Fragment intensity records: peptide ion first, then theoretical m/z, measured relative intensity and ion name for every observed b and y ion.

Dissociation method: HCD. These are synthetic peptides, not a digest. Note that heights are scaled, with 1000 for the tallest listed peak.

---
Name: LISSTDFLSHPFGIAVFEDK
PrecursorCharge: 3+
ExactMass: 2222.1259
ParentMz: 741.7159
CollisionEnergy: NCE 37
ms2:
  1459.758: 147  # y(13)
  1346.674: 183  # y(12)
  1259.642: 64  # y(11)
  1122.583: 1000  # y(10)
  1025.530: 150  # y(9)
  998.986: 158  # y(18)(2+)
  981.504: 45  # b(18)(2+)
  955.470: 45  # y(17)(2+)
  878.462: 261  # y(8)
  803.917: 92  # y(14)(2+)
  730.383: 54  # y(13)(2+)
  708.356: 348  # y(6)
  637.319: 279  # y(5)
  561.795: 40  # y(10)(2+)
  538.251: 701  # y(4)
  314.207: 93  # b(3)
  262.140: 862  # y(2)
  227.175: 735  # b(2)
  147.113: 436  # y(1)

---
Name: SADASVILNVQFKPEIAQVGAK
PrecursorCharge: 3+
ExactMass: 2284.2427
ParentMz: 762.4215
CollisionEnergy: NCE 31
ms2:
  1641.932: 30  # y(15)
  1528.848: 67  # y(14)
  1414.805: 54  # y(13)
  1315.737: 148  # y(12)
  1187.678: 236  # y(11)
  1064.094: 78  # y(20)(2+)
  1040.610: 222  # y(10)
  1006.581: 81  # y(19)(2+)
  971.062: 235  # y(18)(2+)
  970.520: 23  # b(10)
  956.512: 12  # b(18)(2+)
  927.546: 199  # y(17)(2+)
  912.515: 1000  # y(9)
  878.012: 503  # y(16)(2+)
  821.470: 452  # y(15)(2+)
  815.462: 51  # y(8)
  764.928: 309  # y(14)(2+)
  757.409: 14  # b(8)
  707.906: 94  # y(13)(2+)
  686.420: 82  # y(7)
  658.372: 69  # y(12)(2+)
  644.325: 27  # b(7)
  594.343: 17  # y(11)(2+)
  573.336: 129  # y(6)
  531.241: 56  # b(6)
  520.809: 75  # y(10)(2+)
  502.298: 68  # y(5)
  456.761: 27  # y(9)(2+)
  432.173: 94  # b(5)
  374.240: 187  # y(4)
  345.140: 170  # b(4)
  275.171: 271  # y(3)
  274.103: 900  # b(3)
  218.150: 69  # y(2)
  159.076: 596  # b(2)
  147.113: 91  # y(1)

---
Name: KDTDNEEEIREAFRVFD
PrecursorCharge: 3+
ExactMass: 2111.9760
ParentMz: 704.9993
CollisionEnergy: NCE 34
ms2:
  992.948: 1000  # y(16)(2+)
  961.375: 35  # b(8)
  935.434: 777  # y(15)(2+)
  884.910: 249  # y(14)(2+)
  883.431: 64  # y(7)
  867.408: 13  # b(14)(2+)
  832.332: 17  # b(7)
  827.397: 493  # y(13)(2+)
  789.358: 17  # b(13)(2+)
  770.376: 112  # y(12)(2+)
  754.388: 67  # y(6)
  715.823: 12  # b(12)(2+)
  705.854: 167  # y(11)(2+)
  703.289: 18  # b(6)
  683.351: 32  # y(5)
  641.333: 106  # y(10)(2+)
  576.812: 375  # y(9)(2+)
  574.247: 6  # b(5)
  536.283: 23  # y(4)
  520.270: 33  # y(8)(2+)
  460.204: 50  # b(4)
  345.177: 27  # b(3)
  281.113: 70  # y(2)
  244.129: 113  # b(2)
  173.092: 6  # b(3)(2+)
  134.045: 16  # y(1)

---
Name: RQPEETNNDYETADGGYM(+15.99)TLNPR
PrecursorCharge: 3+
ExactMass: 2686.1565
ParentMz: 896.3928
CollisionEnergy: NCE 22
ms2:
  1777.726: 42  # b(16)
  1663.683: 87  # b(14)
  1548.656: 87  # b(13)
  1477.619: 79  # b(12)
  1440.642: 84  # y(13)
  1376.571: 269  # b(11)
  1311.600: 240  # y(12)
  1247.529: 226  # b(10)
  1210.552: 309  # y(11)
  1208.503: 273  # b(21)(2+)
  1202.006: 32  # y(21)(2+)
  1151.482: 182  # b(20)(2+)
  1139.515: 702  # y(10)
  1094.940: 106  # b(19)(2+)
  1084.465: 347  # b(9)
  1044.416: 103  # b(18)(2+)
  1024.488: 534  # y(9)
  970.898: 75  # b(17)(2+)
  969.438: 91  # b(8)
  967.467: 268  # y(8)
  910.445: 200  # y(7)
  889.367: 130  # b(16)(2+)
  860.856: 101  # b(15)(2+)
  855.396: 85  # b(7)
  832.345: 182  # b(14)(2+)
  802.357: 30  # y(14)(2+)
  774.832: 126  # b(13)(2+)
  747.382: 317  # y(6)
  741.353: 60  # b(6)
  739.313: 293  # b(12)(2+)
  720.825: 57  # y(13)(2+)
  688.789: 268  # b(11)(2+)
  656.304: 137  # y(12)(2+)
  640.305: 156  # b(5)
  624.268: 134  # b(10)(2+)
  605.780: 98  # y(11)(2+)
  600.346: 245  # y(5)
  570.261: 68  # y(10)(2+)
  542.736: 193  # b(9)(2+)
  512.748: 57  # y(9)(2+)
  511.262: 75  # b(4)
  499.299: 110  # y(4)
  455.726: 67  # y(7)(2+)
  386.215: 736  # y(3)
  285.167: 212  # b(2)
  272.172: 1000  # y(2)
  175.119: 74  # y(1)

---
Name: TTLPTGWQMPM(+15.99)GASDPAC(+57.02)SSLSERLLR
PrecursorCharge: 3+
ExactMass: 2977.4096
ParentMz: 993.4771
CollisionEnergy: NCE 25
ms2:
  1388.731: 171  # y(12)
  1332.122: 346  # y(24)(2+)
  1283.596: 44  # y(23)(2+)
  1233.072: 110  # y(22)(2+)
  1204.561: 99  # y(21)(2+)
  1113.540: 37  # b(10)
  1111.522: 220  # y(20)(2+)
  1047.492: 325  # y(19)(2+)
  1016.487: 217  # b(9)
  981.972: 1000  # y(18)(2+)
  933.446: 49  # y(17)(2+)
  885.446: 104  # b(8)
  859.928: 102  # y(16)(2+)
  795.899: 52  # y(14)(2+)
  757.388: 111  # b(7)
  752.383: 64  # y(13)(2+)
  694.869: 771  # y(12)(2+)
  530.809: 22  # y(9)(2+)
  514.287: 33  # b(5)
  413.239: 35  # b(4)
  316.187: 78  # b(3)
  279.198: 43  # y(4)(2+)
  203.103: 340  # b(2)
  175.119: 58  # y(1)

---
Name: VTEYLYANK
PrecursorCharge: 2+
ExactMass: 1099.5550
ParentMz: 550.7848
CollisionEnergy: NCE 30
ms2:
  1001.494: 592  # y(8)
  900.446: 1000  # y(7)
  771.404: 774  # y(6)
  608.340: 393  # y(5)
  501.251: 11  # y(8)(2+)
  495.256: 597  # y(4)
  493.229: 38  # b(4)
  332.193: 388  # y(3)
  330.166: 89  # b(3)
  261.156: 276  # y(2)
  201.123: 489  # b(2)
  147.113: 78  # y(1)

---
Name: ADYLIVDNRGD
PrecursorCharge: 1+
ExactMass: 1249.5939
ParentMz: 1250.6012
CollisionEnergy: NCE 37
ms2:
  1117.564: 23  # b(10)
  1064.537: 276  # y(9)
  788.390: 33  # y(7)
  675.306: 32  # y(6)
  576.303: 68  # b(5)
  463.219: 346  # b(4)
  461.210: 899  # y(4)
  350.135: 1000  # b(3)
  347.167: 87  # y(3)
  187.071: 45  # b(2)

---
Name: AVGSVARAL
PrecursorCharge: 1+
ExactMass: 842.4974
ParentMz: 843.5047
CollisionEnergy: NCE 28
ms2:
  712.410: 499  # b(8)
  641.373: 1000  # b(7)
  430.277: 194  # y(4)
  414.235: 294  # b(5)
  315.166: 203  # b(4)

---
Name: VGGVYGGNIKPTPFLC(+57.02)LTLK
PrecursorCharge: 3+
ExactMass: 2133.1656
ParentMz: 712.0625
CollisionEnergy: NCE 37
ms2:
  1658.930: 14  # y(15)
  1430.844: 17  # y(12)
  1317.760: 121  # y(11)
  1189.665: 596  # y(10)
  1092.612: 53  # y(9)
  1018.056: 51  # y(19)(2+)
  991.565: 276  # y(8)
  989.545: 15  # y(18)(2+)
  911.500: 89  # y(16)(2+)
  894.512: 52  # y(7)
  829.969: 56  # y(15)(2+)
  817.420: 20  # b(9)
  747.443: 110  # y(6)
  659.384: 51  # y(11)(2+)
  634.359: 199  # y(5)
  595.336: 20  # y(10)(2+)
  572.311: 9  # b(12)(2+)
  496.286: 67  # y(8)(2+)
  474.329: 94  # y(4)
  361.245: 171  # y(3)
  313.187: 114  # b(4)
  260.197: 148  # y(2)
  214.119: 1000  # b(3)
  157.097: 406  # b(2)
  147.113: 169  # y(1)

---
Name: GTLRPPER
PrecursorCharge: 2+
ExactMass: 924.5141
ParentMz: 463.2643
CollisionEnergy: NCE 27
ms2:
  751.410: 941  # b(7)
  498.267: 892  # y(4)
  434.754: 41  # y(7)(2+)
  428.262: 395  # b(4)
  401.214: 23  # y(3)
  384.230: 40  # y(6)(2+)
  376.208: 37  # b(7)(2+)
  263.161: 34  # b(5)(2+)
  249.637: 66  # y(4)(2+)
  175.119: 1000  # y(1)
  159.076: 110  # b(2)

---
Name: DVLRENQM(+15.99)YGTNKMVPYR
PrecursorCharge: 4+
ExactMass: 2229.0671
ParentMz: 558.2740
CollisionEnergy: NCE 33
ms2:
  1028.485: 65  # b(17)(2+)
  907.482: 71  # y(7)
  855.432: 102  # b(7)
  793.439: 109  # y(6)
  783.372: 39  # b(13)(2+)
  727.373: 164  # b(6)
  688.328: 137  # y(11)(2+)
  672.664: 635  # y(16)(3+)
  665.344: 482  # y(5)
  634.970: 60  # y(15)(3+)
  614.811: 330  # y(10)(2+)
  613.330: 120  # b(5)
  534.303: 459  # y(4)
  533.279: 215  # y(9)(2+)
  504.768: 31  # y(8)(2+)
  501.737: 32  # b(8)(2+)
  484.288: 50  # b(4)
  454.245: 50  # y(7)(2+)
  435.235: 1000  # y(3)
  428.220: 97  # b(7)(2+)
  397.223: 62  # y(6)(2+)
  364.190: 33  # b(6)(2+)
  338.182: 42  # y(2)
  218.121: 101  # y(3)(2+)
  215.103: 302  # b(2)
  175.119: 408  # y(1)

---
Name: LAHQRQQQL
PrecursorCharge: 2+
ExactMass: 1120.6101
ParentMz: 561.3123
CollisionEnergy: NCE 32
ms2:
  1008.533: 70  # y(8)
  937.496: 217  # y(7)
  862.464: 102  # b(7)
  800.437: 362  # y(6)
  672.379: 100  # y(5)
  504.770: 257  # y(8)(2+)
  495.765: 179  # b(8)(2+)
  469.252: 1000  # y(7)(2+)
  431.736: 121  # b(7)(2+)
  322.187: 189  # b(3)
  185.128: 71  # b(2)

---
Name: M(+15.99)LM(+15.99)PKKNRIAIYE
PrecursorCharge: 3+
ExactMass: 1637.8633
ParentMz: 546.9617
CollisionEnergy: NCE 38
ms2:
  1231.716: 41  # y(10)
  1215.670: 11  # b(10)
  1134.663: 18  # y(9)
  1006.568: 47  # y(8)
  878.473: 60  # y(7)
  746.421: 19  # y(12)(2+)
  746.412: 19  # b(12)(2+)
  689.879: 35  # y(11)(2+)
  664.881: 213  # b(11)(2+)
  616.362: 104  # y(10)(2+)
  608.339: 426  # b(10)(2+)
  608.329: 426  # y(5)
  572.820: 61  # b(9)(2+)
  567.835: 121  # y(9)(2+)
  516.278: 73  # b(8)(2+)
  503.788: 11  # y(8)(2+)
  438.228: 11  # b(7)(2+)
  408.162: 134  # b(3)
  311.124: 484  # y(2)
  261.127: 317  # b(2)
  148.060: 1000  # y(1)